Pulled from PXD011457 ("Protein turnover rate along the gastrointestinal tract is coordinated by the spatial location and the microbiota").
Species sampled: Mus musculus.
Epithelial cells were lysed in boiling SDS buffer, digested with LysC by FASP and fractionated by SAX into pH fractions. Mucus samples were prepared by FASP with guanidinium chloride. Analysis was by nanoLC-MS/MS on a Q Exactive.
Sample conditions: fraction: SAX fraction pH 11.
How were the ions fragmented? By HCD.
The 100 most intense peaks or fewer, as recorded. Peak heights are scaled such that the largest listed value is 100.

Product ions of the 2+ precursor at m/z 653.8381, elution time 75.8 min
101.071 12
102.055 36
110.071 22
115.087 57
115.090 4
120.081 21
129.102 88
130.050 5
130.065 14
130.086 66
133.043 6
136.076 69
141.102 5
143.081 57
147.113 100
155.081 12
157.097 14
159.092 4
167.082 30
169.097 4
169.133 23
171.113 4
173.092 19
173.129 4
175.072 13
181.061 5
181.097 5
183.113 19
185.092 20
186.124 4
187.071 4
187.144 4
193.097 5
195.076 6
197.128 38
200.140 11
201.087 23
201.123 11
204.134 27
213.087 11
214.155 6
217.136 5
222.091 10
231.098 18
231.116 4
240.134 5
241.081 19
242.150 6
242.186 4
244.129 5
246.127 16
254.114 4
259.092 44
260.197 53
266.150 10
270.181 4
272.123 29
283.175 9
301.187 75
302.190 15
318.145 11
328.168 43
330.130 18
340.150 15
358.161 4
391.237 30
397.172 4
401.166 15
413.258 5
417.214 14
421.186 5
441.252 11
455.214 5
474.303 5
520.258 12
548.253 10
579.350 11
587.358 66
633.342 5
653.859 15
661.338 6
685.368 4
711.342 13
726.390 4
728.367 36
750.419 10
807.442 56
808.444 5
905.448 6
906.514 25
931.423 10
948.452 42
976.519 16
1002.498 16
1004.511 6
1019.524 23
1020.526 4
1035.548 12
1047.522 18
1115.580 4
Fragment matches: 147.113 -> y(1); 260.197 -> y(2); 391.237 -> y(3); 587.358 -> y(5); 750.419 -> y(6); 807.442 -> y(7); 906.514 -> y(8); 1035.548 -> y(9); 143.081 -> b(2); 272.123 -> b(3); 401.166 -> b(4); 129.102 -> y(1)-18; 130.086 -> y(1)-17; 242.186 -> y(2)-18; 254.114 -> b(3)-18; 115.087 -> a(2); 244.129 -> a(3); 318.145 -> GYP internal; 328.168 -> PVM internal; 330.130 -> AEE internal; 340.150 -> EEV-18 internal; 358.161 -> EEV internal; 417.214 -> VGYP internal; 441.252 -> PVMI internal; 102.055 -> immonium E; 136.076 -> immonium Y; 808.444 -> y(7) iso1
Rank 1: AAEEVGYPVMIK (prob. 0.99)
Elemental formula: C59H95N13O18S; Calculated mass: 1305.6639 Da; Error: -1.7 ppm; Backbone bonds with an ion: 9 of 11; Source protein: Acetyl-CoA carboxylase 1 (Acaca, Q5SWU9); Position in protein: 299-310; Species: Mus musculus; Neutral mass: 1305.662 Da